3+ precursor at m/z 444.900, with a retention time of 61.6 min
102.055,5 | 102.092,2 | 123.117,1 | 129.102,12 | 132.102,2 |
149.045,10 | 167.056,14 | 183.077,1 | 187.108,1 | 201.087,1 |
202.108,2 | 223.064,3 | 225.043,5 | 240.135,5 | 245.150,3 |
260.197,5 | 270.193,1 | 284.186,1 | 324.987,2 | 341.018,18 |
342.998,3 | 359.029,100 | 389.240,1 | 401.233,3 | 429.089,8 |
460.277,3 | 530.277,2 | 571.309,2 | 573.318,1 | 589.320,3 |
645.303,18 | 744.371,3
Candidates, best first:
- RLMEDVEAEKL - 99%
PTMs: none | Formula: C56H97N15O20S | Monoisotopic mass: 1331.6755 Da | Backbone bonds with an ion: 9 of 10 | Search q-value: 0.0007 | Protein match: Inactive glycosyltransferase 25 family member 3 (CERCAM, Q5T4B2) | Residues: 429-439 | Species: Homo sapiens | Stretches of unproven order: R1-L2
Fragment matches: imm E at 102.06, y1 at 132.10, y2 at 260.20, b2 at 270.19, y3 at 389.24, b3 at 401.23, y4 at 460.28, b4 at 530.28, y5-H2O at 571.31, y5 at 589.32, b5 at 645.30, b6 at 744.37

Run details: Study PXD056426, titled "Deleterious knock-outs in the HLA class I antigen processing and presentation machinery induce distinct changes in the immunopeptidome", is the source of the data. Taxonomy: Homo sapiens. The sample: strain: HAP1; material: cultured cells; extract: HLA class I immunopeptides (W6/32 immunoprecipitation). Take into account that no protease digestion was applied to these peptides. Instrument: Q Exactive HF; fragmentation: HCD.